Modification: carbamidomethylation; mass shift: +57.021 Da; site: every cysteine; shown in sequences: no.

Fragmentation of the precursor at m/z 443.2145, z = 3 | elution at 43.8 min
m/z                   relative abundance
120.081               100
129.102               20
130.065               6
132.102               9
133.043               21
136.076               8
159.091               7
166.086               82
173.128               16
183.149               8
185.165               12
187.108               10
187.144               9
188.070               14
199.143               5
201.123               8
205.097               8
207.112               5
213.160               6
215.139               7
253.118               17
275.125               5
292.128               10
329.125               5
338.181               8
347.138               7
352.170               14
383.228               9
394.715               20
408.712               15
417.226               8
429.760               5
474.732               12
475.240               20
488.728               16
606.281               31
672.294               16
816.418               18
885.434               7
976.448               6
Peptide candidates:
1. SIHHMPICVSF: 0.99
Error: +0.3 ppm; Explained intensity: 65%; Backbone bonds with an ion: 9 of 10; Measured neutral mass: 1326.622 Da; Order not fixed by the main ion series: S1-I2
Annotated peaks:
ion	m/z
imm F	120.081
imm C(cam)	133.043
y(1)+	166.086
a(2)+	173.128
int. VS	187.108
b(2)+	201.123
y(2)+	253.118
int. HH	275.125
int. CVS-H2O	329.125
b(3)+	338.181
int. CVS	347.138
b(6)++	352.170
b(7)++	408.712
b(4)+	475.240
b(8)++	488.728
b(5)+	606.281
b(7)+	816.418
b(8)+	976.448

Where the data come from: Organism of origin: Homo sapiens. Recorded for this sample: strain: HEK 293T; extract: chymotrypsin digest. Proteins were subjected to digestion with chymotrypsin. Tandem mass spectra were obtained on Q Exactive by means of HCD fragmentation.